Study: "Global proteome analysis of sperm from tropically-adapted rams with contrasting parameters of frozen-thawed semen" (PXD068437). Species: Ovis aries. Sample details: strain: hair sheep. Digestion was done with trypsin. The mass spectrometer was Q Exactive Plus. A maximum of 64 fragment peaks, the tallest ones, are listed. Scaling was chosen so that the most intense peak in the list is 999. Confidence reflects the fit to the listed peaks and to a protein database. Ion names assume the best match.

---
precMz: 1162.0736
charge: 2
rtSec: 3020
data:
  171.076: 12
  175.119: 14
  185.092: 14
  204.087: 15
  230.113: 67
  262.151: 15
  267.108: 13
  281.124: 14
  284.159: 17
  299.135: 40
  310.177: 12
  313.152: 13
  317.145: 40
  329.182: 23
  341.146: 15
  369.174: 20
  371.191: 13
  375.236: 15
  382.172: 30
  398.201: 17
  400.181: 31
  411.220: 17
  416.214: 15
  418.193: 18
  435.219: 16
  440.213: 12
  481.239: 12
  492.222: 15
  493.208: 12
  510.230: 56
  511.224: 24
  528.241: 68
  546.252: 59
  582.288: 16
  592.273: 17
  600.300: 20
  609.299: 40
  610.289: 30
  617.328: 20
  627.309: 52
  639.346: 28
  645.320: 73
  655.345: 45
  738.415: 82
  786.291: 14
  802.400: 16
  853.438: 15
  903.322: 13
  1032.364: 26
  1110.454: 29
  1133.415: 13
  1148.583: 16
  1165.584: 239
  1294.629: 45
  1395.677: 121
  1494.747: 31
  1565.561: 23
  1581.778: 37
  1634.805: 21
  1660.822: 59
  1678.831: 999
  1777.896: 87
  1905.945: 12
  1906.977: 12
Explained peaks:
y15: 1678.831
y10: 1165.584
y12: 1395.677
y16: 1777.896
y6: 738.415
b7: 645.320
b6-H2O: 528.241
b3: 230.113
b6: 546.252
y15-H2O: 1660.822
b7-H2O: 627.309
y11: 1294.629
b4: 317.145
b4-H2O: 299.135
y14: 1581.778
b5-H2O: 400.181
y13: 1494.747
y5: 639.346
internal TQV: 329.182
a7: 617.328
b5: 418.193
internal VPS: 284.159
y7: 853.438
internal STQV: 416.214
y2: 262.151
y3: 375.236
internal PS: 185.092
y1: 175.119
internal PSQ: 313.152
y17: 1905.945
Peptide: TGASTQVPSVTEPSQDVTYLSR
ID confidence: 99%
Modified residues: none; Error: -0.6 ppm; Matched intensity: 78%; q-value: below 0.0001; Precursor neutral mass: 2322.133 Da; Residues whose order the peaks leave open: T1-A3, P13-Q15, T18-Y19